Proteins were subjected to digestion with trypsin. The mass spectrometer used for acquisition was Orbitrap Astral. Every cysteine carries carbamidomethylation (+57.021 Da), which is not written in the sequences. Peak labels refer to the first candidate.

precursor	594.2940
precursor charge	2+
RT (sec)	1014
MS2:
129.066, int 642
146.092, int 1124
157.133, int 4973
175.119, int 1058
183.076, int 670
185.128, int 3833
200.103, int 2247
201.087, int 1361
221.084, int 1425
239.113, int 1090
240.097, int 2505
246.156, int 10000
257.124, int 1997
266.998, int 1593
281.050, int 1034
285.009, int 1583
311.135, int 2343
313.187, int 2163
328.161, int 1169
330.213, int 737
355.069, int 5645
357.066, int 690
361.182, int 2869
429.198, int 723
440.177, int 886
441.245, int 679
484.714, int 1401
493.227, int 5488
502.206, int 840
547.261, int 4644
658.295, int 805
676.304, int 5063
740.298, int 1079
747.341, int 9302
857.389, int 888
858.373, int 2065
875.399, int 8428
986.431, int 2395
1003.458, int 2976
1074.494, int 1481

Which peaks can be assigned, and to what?
175.119: y1 +R; 246.156: y2 +A; 361.182: y3 +D; 547.261: y4 +W; 676.304: y5 +E; 747.341: y6 +A; 875.399: y7 +Q; 1003.458: y8 +Q; 1074.494: y9 +A; 185.128: b2 +LA; 313.187: b3 +Q; 441.245: b4 +Q; 658.295: y5-H2O; 857.389: y7-H2O; 858.373: y7-NH3; 429.198: y7-H2O^2+; 986.431: y8-NH3; 493.227: y8-H2O^2+; 157.133: a2; 183.076: internal-AE-H2O; 200.103: internal-AQ; 201.087: internal-AE; 257.124: internal-QQ; 328.161: internal-AQQ

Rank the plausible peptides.
LAQQAEWDAR
Estimated probability: 0.99

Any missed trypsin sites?
Missed cleavages: none.

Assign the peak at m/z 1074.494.
Peak at m/z 1074.494, assigned y9: the last 9 residues (AQQAEWDAR), charge 1+.

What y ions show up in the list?
y1, y2, y3, y4, y5, y6, y7, y8 and y9.

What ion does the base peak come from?
The ion y2 accounts for m/z 246.156: the last 2 residues (AR), charge 1+.